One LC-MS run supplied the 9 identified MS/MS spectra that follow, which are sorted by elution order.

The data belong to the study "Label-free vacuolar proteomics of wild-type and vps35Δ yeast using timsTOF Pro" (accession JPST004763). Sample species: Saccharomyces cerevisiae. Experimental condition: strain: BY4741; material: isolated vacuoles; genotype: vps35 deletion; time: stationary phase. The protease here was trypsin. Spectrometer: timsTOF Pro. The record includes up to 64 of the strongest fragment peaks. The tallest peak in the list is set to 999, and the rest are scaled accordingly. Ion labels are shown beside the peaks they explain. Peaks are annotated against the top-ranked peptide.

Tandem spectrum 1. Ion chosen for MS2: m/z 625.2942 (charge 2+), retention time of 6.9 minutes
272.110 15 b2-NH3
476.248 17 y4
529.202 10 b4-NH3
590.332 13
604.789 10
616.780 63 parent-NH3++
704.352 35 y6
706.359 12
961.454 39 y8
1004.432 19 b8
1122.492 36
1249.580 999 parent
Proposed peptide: KC(+57.02)EQDITEAR - 90%
PTMs: carbamidomethylation on C2
Formula: C49H84N16O20S
Protein's organism: Saccharomyces cerevisiae
Residues the ladder does not order: K1-C2, E3-Q4, D5-I6, T7-E8, A9-R10

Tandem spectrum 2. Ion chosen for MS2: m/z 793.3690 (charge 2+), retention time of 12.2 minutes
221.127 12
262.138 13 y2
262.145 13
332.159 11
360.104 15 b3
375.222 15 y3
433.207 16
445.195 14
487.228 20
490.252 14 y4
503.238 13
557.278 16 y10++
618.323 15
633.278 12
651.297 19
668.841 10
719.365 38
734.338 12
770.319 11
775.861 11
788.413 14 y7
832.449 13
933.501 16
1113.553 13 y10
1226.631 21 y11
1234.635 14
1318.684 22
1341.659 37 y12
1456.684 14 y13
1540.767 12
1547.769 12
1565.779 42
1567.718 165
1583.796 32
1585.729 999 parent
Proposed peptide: EDDLSTHQGLDLDK - 90%
PTMs: none
Formula: C65H104N18O28
Protein's organism: Saccharomyces cerevisiae
Residues the ladder does not order: S5-H7, Q8-L10, D13-K14

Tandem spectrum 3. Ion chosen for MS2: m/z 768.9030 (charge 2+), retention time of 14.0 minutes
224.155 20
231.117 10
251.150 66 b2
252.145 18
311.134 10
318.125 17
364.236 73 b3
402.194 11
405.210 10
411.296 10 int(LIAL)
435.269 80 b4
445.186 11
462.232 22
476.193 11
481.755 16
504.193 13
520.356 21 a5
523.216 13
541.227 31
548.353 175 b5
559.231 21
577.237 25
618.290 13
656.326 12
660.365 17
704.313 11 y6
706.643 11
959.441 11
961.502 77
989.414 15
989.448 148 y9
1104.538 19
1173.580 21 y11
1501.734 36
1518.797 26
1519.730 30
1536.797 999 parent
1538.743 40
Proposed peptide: HLIALPSTSPSEER - 90%
PTMs: none
Formula: C66H109N19O23
Protein's organism: Saccharomyces cerevisiae
Residues the ladder does not order: H1-L2, P6-T8, S9-R14

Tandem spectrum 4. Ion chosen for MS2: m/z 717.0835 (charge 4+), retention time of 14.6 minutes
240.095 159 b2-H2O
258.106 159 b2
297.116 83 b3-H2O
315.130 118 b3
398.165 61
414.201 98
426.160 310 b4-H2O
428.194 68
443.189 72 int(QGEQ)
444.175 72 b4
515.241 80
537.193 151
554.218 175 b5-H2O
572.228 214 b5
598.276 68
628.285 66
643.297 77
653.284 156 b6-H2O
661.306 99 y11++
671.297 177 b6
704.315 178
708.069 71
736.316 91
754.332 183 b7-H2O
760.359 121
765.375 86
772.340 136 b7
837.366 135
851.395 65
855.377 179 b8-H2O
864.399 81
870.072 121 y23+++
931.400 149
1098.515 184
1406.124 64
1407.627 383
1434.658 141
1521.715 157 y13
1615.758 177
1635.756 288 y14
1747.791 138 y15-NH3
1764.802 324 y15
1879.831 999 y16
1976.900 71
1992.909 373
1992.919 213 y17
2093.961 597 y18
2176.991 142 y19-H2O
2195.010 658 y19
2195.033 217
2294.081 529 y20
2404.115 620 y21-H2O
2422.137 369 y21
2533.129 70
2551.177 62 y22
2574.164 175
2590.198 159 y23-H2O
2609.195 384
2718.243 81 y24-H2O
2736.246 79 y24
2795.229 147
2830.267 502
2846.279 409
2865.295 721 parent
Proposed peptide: EQGEQVTTIDENISHLHDNMQNANK - 99%
PTMs: none
Formula: C116H185N37O46S
Protein's organism: Saccharomyces cerevisiae
Residues the ladder does not order: I13-S14, H15-K25

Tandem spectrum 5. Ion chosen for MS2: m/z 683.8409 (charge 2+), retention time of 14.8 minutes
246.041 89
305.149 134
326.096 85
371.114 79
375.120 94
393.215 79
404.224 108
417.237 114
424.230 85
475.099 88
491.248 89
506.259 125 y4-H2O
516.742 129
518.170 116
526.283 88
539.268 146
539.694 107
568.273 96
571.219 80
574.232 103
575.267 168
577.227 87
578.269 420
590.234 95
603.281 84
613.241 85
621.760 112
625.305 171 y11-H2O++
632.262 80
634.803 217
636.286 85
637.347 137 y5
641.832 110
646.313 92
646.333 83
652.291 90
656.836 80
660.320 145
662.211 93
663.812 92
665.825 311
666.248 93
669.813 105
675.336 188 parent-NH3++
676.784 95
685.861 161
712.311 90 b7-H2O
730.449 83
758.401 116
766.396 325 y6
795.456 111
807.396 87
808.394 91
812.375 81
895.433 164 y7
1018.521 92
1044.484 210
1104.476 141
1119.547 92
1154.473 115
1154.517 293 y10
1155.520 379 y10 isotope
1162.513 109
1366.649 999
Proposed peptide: VISGDEEIFTEK - 90%
PTMs: none
Formula: C60H95N13O23
Protein's organism: Saccharomyces cerevisiae
Residues the ladder does not order: V1-I2, S3-D5, I8-K12

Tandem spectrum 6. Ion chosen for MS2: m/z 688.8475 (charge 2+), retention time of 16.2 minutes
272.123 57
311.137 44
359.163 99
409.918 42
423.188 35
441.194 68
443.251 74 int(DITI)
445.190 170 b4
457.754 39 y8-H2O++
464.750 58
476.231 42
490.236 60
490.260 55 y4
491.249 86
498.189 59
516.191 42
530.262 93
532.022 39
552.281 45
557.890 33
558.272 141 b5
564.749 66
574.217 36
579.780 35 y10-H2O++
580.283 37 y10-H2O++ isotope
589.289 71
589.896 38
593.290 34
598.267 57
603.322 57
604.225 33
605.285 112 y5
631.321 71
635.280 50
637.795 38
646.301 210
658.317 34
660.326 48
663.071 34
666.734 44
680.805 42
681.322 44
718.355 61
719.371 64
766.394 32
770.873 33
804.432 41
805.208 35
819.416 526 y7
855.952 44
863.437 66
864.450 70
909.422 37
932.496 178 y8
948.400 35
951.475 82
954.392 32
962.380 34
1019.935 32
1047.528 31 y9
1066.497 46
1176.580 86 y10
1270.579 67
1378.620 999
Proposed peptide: TVEDITIDDISR - 99%
PTMs: none
Formula: C57H97N15O24
Protein's organism: Saccharomyces cerevisiae
Residues the ladder does not order: T1-V2, T6-I7, D9-R12
Looks chimeric with: SPEDSPYLWER, 2+, precursor 689.82. Ions: y3 at 490.236 | b5 at 516.191 | y4 at 603.322 | y6 at 863.437

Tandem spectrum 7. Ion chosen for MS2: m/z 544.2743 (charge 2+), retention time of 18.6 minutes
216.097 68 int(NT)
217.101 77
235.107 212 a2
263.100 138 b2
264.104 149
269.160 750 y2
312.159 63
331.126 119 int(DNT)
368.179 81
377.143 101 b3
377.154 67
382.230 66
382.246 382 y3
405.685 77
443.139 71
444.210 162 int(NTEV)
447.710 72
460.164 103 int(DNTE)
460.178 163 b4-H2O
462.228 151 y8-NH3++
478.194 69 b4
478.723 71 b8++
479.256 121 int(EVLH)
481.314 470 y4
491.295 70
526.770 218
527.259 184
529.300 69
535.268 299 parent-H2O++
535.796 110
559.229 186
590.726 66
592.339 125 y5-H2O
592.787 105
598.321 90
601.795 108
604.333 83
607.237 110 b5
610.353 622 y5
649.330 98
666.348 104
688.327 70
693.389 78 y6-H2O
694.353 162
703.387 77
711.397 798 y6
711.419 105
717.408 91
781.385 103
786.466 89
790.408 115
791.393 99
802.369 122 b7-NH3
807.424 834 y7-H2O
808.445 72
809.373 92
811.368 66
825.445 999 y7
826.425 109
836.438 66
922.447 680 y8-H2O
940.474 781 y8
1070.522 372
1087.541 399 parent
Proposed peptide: FDNTEVLHL - 99%
PTMs: none
Formula: C49H74N12O16
Protein's organism: Saccharomyces cerevisiae
Residues the ladder does not order: none

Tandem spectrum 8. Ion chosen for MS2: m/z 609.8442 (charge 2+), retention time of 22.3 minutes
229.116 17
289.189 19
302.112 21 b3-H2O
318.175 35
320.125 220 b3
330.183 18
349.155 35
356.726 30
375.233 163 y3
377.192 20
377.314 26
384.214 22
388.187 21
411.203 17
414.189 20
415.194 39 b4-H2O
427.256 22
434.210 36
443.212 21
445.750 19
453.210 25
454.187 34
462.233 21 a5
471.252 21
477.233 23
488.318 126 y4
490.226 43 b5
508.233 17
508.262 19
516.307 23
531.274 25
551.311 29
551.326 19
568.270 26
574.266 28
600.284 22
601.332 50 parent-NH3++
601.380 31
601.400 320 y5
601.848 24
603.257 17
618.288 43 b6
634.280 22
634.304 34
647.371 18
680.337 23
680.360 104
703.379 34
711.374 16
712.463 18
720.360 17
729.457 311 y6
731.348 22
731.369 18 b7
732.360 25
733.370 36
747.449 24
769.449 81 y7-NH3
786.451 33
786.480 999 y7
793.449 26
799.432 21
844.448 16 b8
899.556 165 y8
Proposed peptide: GDFLGQLITVR - 99%
PTMs: none
Formula: C55H91N15O16
Protein's organism: Saccharomyces cerevisiae
Residues the ladder does not order: G1-F3, T9-R11

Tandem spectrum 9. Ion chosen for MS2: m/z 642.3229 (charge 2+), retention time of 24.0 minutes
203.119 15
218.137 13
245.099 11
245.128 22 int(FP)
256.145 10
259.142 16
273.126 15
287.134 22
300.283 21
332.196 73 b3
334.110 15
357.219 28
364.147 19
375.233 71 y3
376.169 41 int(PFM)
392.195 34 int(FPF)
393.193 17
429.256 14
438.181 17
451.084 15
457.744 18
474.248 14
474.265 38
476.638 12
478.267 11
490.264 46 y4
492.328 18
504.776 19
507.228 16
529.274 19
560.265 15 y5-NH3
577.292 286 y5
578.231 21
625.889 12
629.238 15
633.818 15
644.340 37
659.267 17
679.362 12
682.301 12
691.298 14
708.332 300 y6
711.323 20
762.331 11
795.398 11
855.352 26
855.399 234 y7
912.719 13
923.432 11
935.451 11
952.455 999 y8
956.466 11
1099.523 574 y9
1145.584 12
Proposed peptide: ALFPFMSDSLR - 99%
PTMs: none
Formula: C59H90N14O16S
Protein's organism: Saccharomyces cerevisiae
Residues the ladder does not order: A1-L2, S9-R11